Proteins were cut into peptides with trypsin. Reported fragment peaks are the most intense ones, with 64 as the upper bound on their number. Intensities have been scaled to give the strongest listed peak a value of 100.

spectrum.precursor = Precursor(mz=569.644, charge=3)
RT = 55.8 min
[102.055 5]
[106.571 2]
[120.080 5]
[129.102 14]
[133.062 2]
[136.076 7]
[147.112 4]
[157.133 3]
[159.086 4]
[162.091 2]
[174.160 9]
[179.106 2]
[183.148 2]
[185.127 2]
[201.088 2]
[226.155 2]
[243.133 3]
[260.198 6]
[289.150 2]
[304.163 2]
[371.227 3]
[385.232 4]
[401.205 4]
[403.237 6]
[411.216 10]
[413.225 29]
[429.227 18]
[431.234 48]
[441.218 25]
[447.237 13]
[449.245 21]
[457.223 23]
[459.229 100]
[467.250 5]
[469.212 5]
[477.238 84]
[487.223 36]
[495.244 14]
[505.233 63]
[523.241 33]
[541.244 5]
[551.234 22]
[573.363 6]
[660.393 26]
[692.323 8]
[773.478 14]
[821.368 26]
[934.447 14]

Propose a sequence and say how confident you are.
1. KPTSYDEIISALELK (prob. 0.99)

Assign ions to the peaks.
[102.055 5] immonium E
[106.571 2] none
[120.080 5] none
[129.102 14] y1-H2O
[133.062 2] none
[136.076 7] immonium Y
[147.112 4] y1
[157.133 3] none
[159.086 4] none
[162.091 2] none
[174.160 9] none
[179.106 2] none
[183.148 2] none
[185.127 2] none
[201.088 2] none
[226.155 2] b2
[243.133 3] none
[260.198 6] y2
[289.150 2] b5 2+
[304.163 2] none
[371.227 3] y3-H2O
[385.232 4] none
[401.205 4] none
[403.237 6] none
[411.216 10] none
[413.225 29] none
[429.227 18] none
[431.234 48] none
[441.218 25] none
[447.237 13] none
[449.245 21] none
[457.223 23] none
[459.229 100] none
[467.250 5] none
[469.212 5] none
[477.238 84] none
[487.223 36] none
[495.244 14] none
[505.233 63] none
[523.241 33] none
[541.244 5] none
[551.234 22] none
[573.363 6] y5
[660.393 26] y6
[692.323 8] b6
[773.478 14] y7
[821.368 26] b7
[934.447 14] b8